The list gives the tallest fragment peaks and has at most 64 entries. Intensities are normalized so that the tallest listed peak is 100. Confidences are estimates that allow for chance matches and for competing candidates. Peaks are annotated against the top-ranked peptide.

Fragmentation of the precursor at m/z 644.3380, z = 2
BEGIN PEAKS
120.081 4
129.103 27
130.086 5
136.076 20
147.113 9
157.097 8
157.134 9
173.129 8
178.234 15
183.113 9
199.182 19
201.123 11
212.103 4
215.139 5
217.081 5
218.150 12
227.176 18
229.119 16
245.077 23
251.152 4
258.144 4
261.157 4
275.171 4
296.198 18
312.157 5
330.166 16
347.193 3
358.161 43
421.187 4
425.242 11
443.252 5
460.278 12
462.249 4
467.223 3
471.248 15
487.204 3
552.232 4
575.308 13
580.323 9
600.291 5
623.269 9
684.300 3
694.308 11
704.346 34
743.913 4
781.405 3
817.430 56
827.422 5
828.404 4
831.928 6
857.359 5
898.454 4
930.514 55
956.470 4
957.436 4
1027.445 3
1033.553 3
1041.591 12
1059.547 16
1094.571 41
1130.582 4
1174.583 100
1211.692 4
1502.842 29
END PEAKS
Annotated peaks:
| m/z | ion |
|---|---|
| 147.113 | y1 +K |
| 218.150 | y2 +A |
| 347.193 | y3 +E |
| 460.278 | y4 +L |
| 575.308 | y5 +D |
| 704.346 | y6 +E |
| 817.430 | y7 +I |
| 930.514 | y8 +I |
| 1174.583 | y10 +N[Deamidated]E |
| 229.119 | b2 +IN[Deamidated] |
| 358.161 | b3 +E |
| 471.248 | b4 +I |
| 828.404 | b7 +IED |
| 129.103 | y1-18 |
| 130.086 | y1-17 |
| 443.252 | y4-17 |
| 201.123 | a2 |
| 330.166 | a3 |
| 199.182 | internal II-28 |
| 217.081 | internal N[Deamidated]E-28 |
| 227.176 | internal II |
| 245.077 | internal N[Deamidated]E |
| 487.204 | internal EDLE |
Peptide call: IN[Deamidated]EIIEDLEAK
Confidence in the match: very strong
Theoretical neutral mass: 1286.6606 Da | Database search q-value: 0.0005 | Residues the ladder does not order: none

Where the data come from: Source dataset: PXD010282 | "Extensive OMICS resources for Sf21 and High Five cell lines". Species in the dataset: Spodoptera frugiperda and Trichoplusia ni. The sample: strain: High Five; material: cells; extract: tryptic peptides, high pH reversed-phase prefractionated; method: MaxQuant Andromeda peak list, HCD FTMS. Proteolysis was carried out with trypsin. Fragment m/z values are singly charged equivalents where a charge could be assigned, and as recorded otherwise.